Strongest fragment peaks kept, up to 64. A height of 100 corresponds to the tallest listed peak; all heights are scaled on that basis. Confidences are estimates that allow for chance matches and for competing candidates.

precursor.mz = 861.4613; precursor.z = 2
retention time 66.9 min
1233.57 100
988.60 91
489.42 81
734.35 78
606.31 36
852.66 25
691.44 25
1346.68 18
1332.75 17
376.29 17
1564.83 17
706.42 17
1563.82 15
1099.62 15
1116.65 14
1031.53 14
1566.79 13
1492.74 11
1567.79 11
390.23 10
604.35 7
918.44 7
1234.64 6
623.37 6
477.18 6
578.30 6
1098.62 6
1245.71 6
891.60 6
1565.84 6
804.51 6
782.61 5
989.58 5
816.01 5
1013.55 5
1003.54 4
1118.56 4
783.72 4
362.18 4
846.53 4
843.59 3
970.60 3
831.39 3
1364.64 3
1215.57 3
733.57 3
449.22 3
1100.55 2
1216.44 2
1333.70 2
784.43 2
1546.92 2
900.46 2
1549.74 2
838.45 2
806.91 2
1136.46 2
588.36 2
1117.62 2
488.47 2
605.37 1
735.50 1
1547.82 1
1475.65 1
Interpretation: [TMT6plex]-C[Carbamidomethyl]SEQPSISDIK[TMT6plex]
Match confidence: 0.99
Formula: C67[13C]8H126N16[15N]2O25S; Calculated mass: 1720.9071 Da; Error: +0.5 ppm; Matched intensity: 85%; Protein match: Helicase-like transcription factor (HLTF, Q14527); Protein positions: 360-370; Observed mass: 1720.908 Da; Stretches of unproven order: none
Peak identities:
mz,ion
362.18,a1
376.29,y1
390.23,b1
449.22,a2
477.18,b2
489.42,y2
578.30,a3
588.36,b3-H2O
604.35,y3
605.37,y3 iso1
606.31,b3
623.37,y9 2+
691.44,y4
706.42,a4
734.35,b4
735.50,b4 iso1
804.51,y5
831.39,b5
852.66,precursor-H2O 2+
891.60,y6
900.46,b6-H2O
918.44,b6
970.60,y7-H2O
988.60,y7
989.58,y7 iso1
1003.54,a7
1013.55,b7-H2O
1031.53,b7
1098.62,y8-H2O
1099.62,y8-NH3
1116.65,y8
1117.62,y8 iso1
1118.56,b8
1215.57,b9-H2O
1216.44,b9-H2O iso1
1233.57,b9
1234.64,b9 iso1
1245.71,y9
1332.75,y10
1333.70,y10 iso1
1346.68,b10

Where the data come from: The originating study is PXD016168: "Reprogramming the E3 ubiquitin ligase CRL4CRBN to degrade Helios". Species of origin: Homo sapiens. Experimental condition: run type: fraction series; strain: Jurkat; material: cells; health: T-cell acute lymphoblastic leukemia cell line; time: 4 hours; tmt channels: vehicle (DMSO) x3, ALV1 1 µM, ALV2 1 µM; fraction: 7. The enzyme used for digestion was trypsin. Recorded with CID fragmentation (instrument: Orbitrap Fusion Lumos). Fragment tolerance: 0.5 m/z.